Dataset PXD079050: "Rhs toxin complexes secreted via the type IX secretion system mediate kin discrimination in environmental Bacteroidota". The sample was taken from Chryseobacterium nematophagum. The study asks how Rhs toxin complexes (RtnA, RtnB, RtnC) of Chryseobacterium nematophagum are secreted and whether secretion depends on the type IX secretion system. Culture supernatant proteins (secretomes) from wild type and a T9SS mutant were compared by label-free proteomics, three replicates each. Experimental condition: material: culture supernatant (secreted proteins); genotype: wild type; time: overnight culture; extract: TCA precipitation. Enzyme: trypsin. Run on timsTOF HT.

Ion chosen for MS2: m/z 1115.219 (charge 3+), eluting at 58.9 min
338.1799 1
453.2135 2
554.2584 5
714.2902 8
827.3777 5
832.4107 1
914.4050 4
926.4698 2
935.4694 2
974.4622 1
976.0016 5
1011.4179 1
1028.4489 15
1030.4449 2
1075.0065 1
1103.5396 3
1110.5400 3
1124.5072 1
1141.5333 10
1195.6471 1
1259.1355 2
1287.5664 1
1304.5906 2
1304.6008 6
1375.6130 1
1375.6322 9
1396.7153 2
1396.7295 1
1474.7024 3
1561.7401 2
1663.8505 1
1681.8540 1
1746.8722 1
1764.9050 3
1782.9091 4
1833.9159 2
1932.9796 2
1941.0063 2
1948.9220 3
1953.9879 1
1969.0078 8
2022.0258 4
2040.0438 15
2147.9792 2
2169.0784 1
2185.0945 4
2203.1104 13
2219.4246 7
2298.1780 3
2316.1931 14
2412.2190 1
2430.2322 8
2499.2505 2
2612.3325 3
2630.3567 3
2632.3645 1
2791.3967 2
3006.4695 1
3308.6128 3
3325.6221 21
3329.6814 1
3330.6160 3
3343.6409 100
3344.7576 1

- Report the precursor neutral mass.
  M = (m/z − 1.00728) × 3 = 3342.635 Da.

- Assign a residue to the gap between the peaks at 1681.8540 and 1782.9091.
  A gap of 101.0551 fits threonine (T), residue mass 101.0477.

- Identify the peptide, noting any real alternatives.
  1. LTFNGDLAHLINSPSTTSVAYLNSLC(cam)TDYR [confident]

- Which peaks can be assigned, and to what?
  338.1799 y2, 453.2135 y3, 554.2584 y4, 714.2902 y5, 827.3777 y6, 914.4050 y7, 926.4698 b18-H2O^2, 935.4694 b18^2, 974.4622 y17^2, 976.0016 b19-H2O^2, 1011.4179 y8-NH3, 1028.4489 y8, 1075.0065 y19^2, 1124.5072 y9-NH3, 1141.5333 y9, 1195.6471 b11, 1259.1355 b24^2, 1287.5664 y10-NH3, 1304.5906 y10, 1375.6322 y11, 1396.7153 b13, 1474.7024 y12, 1561.7401 y13, 1663.8505 b16-H2O, 1681.8540 b16, 1764.9050 b17-H2O, 1782.9091 b17, 1941.0063 a19, 1969.0078 b19, 2022.0258 b20-H2O, 2040.0438 b20, 2185.0945 b21-H2O, 2203.1104 b21, 2298.1780 b22-H2O, 2316.1931 b22, 2412.2190 b23-H2O, 2430.2322 b23, 2499.2505 b24-H2O, 2612.3325 b25-H2O, 2630.3567 b25, 3006.4695 b28, 3343.6409 p

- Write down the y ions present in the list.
  y2, y3, y4, y5, y6, y7, y8, y9, y10, y11, y12, y13, y17 and y19.

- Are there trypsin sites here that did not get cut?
  No, none.

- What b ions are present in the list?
  b11, b13, b16, b17, b18, b19, b20, b21, b22, b23, b24, b25 and b28.

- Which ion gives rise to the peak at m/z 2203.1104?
  The ion at m/z 2203.1104 is b21, corresponding to the first 21 residues (LTFNGDLAHLINSPSTTSVAY), charge 1+.